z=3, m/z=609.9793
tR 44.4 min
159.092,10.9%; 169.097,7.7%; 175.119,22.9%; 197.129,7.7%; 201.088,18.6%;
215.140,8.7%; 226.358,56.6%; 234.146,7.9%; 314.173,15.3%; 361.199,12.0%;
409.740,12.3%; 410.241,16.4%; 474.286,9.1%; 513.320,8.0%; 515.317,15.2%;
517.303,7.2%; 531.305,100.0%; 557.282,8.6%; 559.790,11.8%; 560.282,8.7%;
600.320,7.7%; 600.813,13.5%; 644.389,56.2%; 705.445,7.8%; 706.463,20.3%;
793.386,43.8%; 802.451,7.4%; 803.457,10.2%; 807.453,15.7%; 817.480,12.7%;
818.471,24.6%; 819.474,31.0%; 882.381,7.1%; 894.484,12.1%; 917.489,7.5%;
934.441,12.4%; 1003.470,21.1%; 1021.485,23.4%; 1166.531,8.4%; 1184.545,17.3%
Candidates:
1. KVNTTTSSDSYIGLWR - 90%
Monoisotopic mass: 1826.9163 Da
Explained intensity: 44%
Cleavages seen: 7 of 15
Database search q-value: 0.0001
Organism: Homo sapiens
Observed mass: 1826.916 Da
Order not shown by the fragments: K1-D9
Fragment matches:
  175.119 y1
  361.199 y2
  474.286 y3
  531.305 y4
  644.389 y5
  807.453 y6
  894.484 y7
  934.441 b9
  1021.485 b10
  1184.545 b11
  1003.470 b10-H2O
  1166.531 b11-H2O
  159.092 W immonium

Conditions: Species sampled: Homo sapiens. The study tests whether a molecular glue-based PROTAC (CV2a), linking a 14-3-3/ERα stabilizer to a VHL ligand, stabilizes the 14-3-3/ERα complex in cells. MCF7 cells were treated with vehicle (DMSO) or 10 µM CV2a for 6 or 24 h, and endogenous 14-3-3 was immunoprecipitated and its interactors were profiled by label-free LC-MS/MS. Recorded for this sample: strain: MCF7; material: cells; extract: pan-14-3-3 immunoprecipitation. The proteins had been digested by trypsin. The measurements used Orbitrap Exploris 480 as the mass spectrometer and HCD for fragmentation.